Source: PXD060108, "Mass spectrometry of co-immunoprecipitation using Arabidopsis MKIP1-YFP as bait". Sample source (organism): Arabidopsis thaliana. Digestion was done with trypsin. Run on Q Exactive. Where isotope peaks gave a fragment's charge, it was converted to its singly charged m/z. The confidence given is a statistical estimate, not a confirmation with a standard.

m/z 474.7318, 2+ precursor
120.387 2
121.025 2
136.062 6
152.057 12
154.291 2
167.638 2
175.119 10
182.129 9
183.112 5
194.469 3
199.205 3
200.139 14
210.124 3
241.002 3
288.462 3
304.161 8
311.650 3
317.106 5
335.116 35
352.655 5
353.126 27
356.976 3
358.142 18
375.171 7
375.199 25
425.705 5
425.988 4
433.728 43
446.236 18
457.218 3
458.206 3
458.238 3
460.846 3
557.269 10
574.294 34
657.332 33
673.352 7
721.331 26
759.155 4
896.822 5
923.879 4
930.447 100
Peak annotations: y1 175.119, a2 200.139, b2-H2O 210.124, y2 304.161, y6-NH3++ 352.655, b3-NH3 358.142, b3 375.171, y3 375.199, y4 446.236, y5-NH3 557.269, y5 574.294, y6-CH4SO 657.332, y6 721.331
Leading candidate: QVM[Oxidation]QAAER 0.99
Formula: C37H65N13O14S
Mass error: -0.4 ppm
Intensity explained: 41%
Bonds covered: 6 of 7
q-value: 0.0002
Order not shown by the fragments: Q1-V2